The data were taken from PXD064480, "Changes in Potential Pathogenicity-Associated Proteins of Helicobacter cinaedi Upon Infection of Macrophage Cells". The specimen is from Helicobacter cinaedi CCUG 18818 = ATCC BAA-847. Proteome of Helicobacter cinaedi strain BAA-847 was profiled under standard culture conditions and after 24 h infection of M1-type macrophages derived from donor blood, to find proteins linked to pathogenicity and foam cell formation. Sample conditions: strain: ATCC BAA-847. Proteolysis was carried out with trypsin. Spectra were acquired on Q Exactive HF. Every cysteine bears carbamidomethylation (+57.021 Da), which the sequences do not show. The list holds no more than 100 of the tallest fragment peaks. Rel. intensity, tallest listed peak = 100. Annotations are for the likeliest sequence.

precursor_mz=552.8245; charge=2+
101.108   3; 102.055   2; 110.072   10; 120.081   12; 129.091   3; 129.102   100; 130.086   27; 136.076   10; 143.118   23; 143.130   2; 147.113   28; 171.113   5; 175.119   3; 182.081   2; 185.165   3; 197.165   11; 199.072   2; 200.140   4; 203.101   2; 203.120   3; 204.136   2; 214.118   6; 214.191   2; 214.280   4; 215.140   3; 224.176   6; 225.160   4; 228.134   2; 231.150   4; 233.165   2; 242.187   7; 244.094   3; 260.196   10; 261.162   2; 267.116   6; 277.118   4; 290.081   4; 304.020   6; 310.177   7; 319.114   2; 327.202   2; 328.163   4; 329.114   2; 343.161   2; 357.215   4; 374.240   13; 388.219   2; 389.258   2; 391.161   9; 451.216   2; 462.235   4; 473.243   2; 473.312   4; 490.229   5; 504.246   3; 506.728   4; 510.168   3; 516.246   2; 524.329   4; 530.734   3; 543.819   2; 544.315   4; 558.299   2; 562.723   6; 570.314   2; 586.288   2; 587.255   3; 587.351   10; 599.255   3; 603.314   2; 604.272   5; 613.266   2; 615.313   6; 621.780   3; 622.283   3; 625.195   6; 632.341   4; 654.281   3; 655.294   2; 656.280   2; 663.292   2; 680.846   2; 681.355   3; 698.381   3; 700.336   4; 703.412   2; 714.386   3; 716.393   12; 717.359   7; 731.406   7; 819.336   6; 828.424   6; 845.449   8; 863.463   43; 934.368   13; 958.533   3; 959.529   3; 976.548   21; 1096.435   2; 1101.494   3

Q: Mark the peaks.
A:
y1 147.113
y2 260.196
y3 374.240
y4 473.312
y5 587.351
y6 716.393
y7 863.463
y8 976.548
b2 242.187
b3 389.258
b5 632.341
b6 731.406
b7 845.449
b8 958.533
y1-H2O 129.102
y1-NH3 130.086
y3-NH3 357.215
y6-H2O 698.381
y8-NH3 959.529
b2-H2O 224.176
b2-NH3 225.160
b5-NH3 615.313
b6-NH3 714.386
b7-NH3 828.424
a1 101.108
a2 214.191
a6 703.412
p-H2O++ 543.819
p-NH3++ 544.315
int NI-CO 200.140
int NV 214.118
int NI 228.134
int LF-CO 233.165
int EN 244.094
int LF 261.162
int FE 277.118
int VNI 327.202
int NVN 328.163
int ENV 343.161
int FEN 391.161
int FENV 490.229
int LFEN 504.246
Imm-E 102.055
Imm-F 120.081

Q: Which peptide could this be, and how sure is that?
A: KLFENVNIK [confident]